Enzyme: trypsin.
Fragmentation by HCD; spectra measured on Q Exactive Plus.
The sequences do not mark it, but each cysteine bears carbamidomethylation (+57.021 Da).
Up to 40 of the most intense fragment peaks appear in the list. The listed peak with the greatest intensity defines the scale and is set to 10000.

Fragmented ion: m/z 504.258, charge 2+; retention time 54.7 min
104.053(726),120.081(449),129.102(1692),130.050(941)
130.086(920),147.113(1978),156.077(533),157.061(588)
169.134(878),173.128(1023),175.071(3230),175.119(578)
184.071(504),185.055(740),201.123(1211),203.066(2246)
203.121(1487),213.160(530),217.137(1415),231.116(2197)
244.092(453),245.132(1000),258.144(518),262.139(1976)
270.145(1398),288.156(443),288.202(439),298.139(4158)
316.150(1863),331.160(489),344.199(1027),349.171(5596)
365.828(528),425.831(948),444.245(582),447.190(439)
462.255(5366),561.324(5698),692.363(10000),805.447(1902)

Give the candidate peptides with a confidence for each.
  DSIMVLSDK [0.99]

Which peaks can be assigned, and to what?
147.113 is y1 | 262.139 is y2 | 349.171 is y3 | 462.255 is y4 | 561.324 is y5 | 692.363 is y6 | 805.447 is y7 | 203.066 is b2 | 316.150 is b3 | 447.190 is b4 | 129.102 is y1-H2O | 130.086 is y1-NH3 | 331.160 is y3-H2O | 444.245 is y4-H2O | 185.055 is b2-H2O | 298.139 is b3-H2O | 175.071 is a2 | 288.156 is a3 | 173.128 is internal SI-CO | 201.123 is internal SI | 203.121 is internal MV-CO | 213.160 is internal VL | 217.137 is internal IM-CO | 231.116 is internal MV | 245.132 is internal IM | 344.199 is internal IMV | 104.053 is imm M

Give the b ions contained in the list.
b2, b3 and b4.